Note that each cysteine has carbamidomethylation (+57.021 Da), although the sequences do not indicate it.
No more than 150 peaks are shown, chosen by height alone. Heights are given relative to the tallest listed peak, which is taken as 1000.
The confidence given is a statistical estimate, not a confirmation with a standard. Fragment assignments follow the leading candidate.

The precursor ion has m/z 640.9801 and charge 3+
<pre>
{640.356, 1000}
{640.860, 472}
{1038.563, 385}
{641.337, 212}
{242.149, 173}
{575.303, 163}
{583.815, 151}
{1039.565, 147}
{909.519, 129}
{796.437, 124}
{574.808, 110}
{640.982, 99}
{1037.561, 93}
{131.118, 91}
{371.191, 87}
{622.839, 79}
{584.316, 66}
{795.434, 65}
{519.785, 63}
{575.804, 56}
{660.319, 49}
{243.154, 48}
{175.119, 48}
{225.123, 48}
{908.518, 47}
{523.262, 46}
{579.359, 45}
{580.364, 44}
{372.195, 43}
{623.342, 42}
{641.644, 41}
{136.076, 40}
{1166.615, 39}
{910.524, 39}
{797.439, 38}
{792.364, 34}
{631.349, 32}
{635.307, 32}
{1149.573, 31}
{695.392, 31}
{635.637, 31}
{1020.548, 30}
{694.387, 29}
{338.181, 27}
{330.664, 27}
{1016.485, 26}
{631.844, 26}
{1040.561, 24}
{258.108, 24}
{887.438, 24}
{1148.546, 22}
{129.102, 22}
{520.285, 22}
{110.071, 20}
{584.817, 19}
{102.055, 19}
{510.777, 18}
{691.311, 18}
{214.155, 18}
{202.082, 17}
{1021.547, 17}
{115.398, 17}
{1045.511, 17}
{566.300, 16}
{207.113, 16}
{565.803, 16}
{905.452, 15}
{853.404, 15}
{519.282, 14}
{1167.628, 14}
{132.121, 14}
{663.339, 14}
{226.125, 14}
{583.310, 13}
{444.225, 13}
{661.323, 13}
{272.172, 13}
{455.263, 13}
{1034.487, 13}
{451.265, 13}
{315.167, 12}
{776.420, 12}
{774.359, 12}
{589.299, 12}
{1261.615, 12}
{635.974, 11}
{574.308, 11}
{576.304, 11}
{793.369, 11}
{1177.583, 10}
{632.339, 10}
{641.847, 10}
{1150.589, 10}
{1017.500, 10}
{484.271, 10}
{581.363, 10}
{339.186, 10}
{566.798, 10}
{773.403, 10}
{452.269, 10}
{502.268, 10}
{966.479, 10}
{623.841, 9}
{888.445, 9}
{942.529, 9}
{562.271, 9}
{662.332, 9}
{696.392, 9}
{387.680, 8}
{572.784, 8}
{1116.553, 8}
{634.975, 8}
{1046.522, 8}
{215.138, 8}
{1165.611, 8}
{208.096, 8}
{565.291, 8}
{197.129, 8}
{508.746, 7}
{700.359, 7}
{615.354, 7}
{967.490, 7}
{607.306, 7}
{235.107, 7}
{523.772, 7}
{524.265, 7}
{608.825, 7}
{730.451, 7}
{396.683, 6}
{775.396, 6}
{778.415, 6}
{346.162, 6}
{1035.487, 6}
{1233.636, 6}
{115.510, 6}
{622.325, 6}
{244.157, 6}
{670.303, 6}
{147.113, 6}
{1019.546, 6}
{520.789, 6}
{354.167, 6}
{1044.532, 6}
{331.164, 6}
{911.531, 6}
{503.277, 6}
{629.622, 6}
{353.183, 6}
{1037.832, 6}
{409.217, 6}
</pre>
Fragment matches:
y1 +R 175.119
y2 +Y 338.181
y3 +A 409.217
y4 +N 523.262
y5 +H 660.319
y5^2 330.664
y6 +I 773.403
y7 +N 887.438
y7^2 444.225
y8 +E 1016.485
y8^2 508.746
y9^2 +I 565.291
b5 562.271
b6 +E 691.311
b6^2 346.162
b7 +T 792.364
b7^2 396.683
b8 +I 905.452
b9 +E 1034.487
b10 +N 1148.546
b11 +I 1261.615
y10-17^2 607.306
b7-18 774.359
b7-18^2 387.680
precursor-18^3 634.975
precursor-17^3 635.307
precursor^3 640.982
imm. E 102.055
imm. H 110.071
imm. Y 136.076
y5^2 M+1 331.164
y2 M+1 339.186
y4 M+1 524.265
precursor-17^3 M+1 635.637
precursor-17^3 M+2 635.974
y5 M+1 661.323
y5 M+2 662.332
b7 M+1 793.369
y7 M+1 888.445
b9 M+1 1035.487
Candidate sequences:
1. RGFSNETIENIHNAYR, 99%
Chemical formula: C82H125N27O27
Precursor mass error: -2.8 ppm
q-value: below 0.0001
Neutral mass: 1919.918 Da
Probably co-isolated: IQELTDKIYR (2+, m/z 639.85): b2 242.149, b3 371.191, y3 451.265, y4 579.359, y5 694.387, y6 795.434, y7 908.518, y8 1037.561, y9 1165.611

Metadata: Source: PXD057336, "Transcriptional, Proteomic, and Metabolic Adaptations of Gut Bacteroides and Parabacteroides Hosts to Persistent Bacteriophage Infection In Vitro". Cleavage enzyme: trypsin. Spectra were acquired by HCD fragmentation; the instrument was Orbitrap Exploris 480.